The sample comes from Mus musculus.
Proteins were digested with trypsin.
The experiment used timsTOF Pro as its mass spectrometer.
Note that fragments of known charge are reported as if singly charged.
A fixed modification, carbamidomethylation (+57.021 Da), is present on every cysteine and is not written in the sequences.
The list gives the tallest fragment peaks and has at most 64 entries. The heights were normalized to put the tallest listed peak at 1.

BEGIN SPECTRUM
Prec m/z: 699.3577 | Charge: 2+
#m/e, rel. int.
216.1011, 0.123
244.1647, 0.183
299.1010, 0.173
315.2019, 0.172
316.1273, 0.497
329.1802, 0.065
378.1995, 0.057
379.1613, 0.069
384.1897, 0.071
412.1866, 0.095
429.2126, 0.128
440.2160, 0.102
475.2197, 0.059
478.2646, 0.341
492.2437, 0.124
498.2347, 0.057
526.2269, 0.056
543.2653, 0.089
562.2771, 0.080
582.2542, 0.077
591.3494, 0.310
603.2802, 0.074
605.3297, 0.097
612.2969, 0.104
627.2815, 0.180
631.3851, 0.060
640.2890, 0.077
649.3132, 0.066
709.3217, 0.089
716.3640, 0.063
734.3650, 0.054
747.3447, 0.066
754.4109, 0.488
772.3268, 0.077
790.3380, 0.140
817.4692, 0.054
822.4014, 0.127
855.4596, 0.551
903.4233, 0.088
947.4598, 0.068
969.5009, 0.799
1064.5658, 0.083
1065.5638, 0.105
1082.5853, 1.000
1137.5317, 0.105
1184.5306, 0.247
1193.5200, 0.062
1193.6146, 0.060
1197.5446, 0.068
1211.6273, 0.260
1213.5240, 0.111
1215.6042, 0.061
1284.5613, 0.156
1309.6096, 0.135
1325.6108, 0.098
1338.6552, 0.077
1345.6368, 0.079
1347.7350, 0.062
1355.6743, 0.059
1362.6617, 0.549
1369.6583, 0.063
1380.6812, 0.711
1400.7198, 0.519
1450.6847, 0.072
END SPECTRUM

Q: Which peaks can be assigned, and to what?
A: 244.1647 is y2; 315.2019 is y3; 316.1273 is b2; 329.1802 is int. LNT; 378.1995 is int. TYL; 379.1613 is int. NTY; 429.2126 is b3; 440.2160 is int. YLY; 478.2646 is y4; 492.2437 is int. LNTY; 526.2269 is b4-NH3; 591.3494 is y5; 627.2815 is b5-NH3; 754.4109 is y6; 790.3380 is b6-NH3; 855.4596 is y7; 903.4233 is b7-NH3; 969.5009 is y8; 1064.5658 is y9-H2O; 1065.5638 is y9-NH3; 1082.5853 is y9; 1137.5317 is b9-NH3; 1193.6146 is y10-H2O; 1211.6273 is y10

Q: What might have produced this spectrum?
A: WELNTYLYAPK
Match confidence: high, 99%